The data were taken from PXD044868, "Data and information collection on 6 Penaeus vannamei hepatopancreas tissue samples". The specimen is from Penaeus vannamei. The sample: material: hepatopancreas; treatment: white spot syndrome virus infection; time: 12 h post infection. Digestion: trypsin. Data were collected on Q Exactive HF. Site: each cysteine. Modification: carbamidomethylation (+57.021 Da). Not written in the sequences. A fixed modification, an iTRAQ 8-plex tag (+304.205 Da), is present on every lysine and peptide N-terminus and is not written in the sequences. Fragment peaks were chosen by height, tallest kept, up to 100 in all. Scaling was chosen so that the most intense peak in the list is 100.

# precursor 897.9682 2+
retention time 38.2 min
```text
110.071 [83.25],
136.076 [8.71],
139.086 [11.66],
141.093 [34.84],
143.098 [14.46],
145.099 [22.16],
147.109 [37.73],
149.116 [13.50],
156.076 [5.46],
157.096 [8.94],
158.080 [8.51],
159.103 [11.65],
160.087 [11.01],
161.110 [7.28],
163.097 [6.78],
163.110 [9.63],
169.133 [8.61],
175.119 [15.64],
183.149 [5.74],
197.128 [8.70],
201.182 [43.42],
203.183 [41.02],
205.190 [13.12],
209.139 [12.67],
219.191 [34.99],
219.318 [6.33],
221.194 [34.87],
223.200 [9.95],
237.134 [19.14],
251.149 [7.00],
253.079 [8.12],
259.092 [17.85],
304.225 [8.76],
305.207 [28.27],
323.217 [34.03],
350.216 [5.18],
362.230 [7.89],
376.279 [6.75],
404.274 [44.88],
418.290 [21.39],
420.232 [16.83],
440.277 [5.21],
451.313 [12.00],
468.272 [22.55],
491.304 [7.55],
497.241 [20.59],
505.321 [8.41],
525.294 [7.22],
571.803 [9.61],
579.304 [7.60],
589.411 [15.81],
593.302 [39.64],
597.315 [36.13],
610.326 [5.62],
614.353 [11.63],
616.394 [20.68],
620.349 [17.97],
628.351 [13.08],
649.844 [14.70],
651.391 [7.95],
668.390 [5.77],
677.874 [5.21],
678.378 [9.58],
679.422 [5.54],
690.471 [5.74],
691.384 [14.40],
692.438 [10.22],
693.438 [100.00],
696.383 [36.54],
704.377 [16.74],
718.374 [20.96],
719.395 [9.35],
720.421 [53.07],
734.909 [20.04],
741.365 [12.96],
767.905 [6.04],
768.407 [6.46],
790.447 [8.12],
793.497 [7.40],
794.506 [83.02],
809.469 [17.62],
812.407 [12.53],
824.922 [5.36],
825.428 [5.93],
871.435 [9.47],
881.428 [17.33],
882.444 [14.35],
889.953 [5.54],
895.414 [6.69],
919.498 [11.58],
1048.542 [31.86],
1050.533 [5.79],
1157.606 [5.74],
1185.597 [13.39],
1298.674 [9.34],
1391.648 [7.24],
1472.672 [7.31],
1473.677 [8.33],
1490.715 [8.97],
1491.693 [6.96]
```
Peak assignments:
110.07 → imm H
350.22 → LHV internal
376.28 → a1
404.27 → b1
491.30 → b2
497.24 → y4
593.30 → b8(2+)
610.33 → y5
649.84 → b9(2+)
691.38 → b4
718.37 → b10(2+)
767.91 → b11(2+)
768.41 → b11(2+) isotope
790.45 → b5
824.92 → b12(2+)
825.43 → b12(2+) isotope
919.50 → b6
1048.54 → b7
1157.61 → a8
1185.60 → b8
1298.67 → b9
1391.65 → y12
Peptide call: VSAEVEEHLHVNQ 98%
Mods: only the fixed ones; Precursor error: +0.2 ppm; Matched intensity: 22%; Backbone bonds with an ion: 11 of 12; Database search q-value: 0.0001; Protein: Xaa-Pro aminopeptidase 2 (C7M84_012074, A0A423UA16); Protein positions: 170-182; Species: Penaeus vannamei; Cleavage: one end was not made by the enzyme; Stretches of unproven order: A3-E4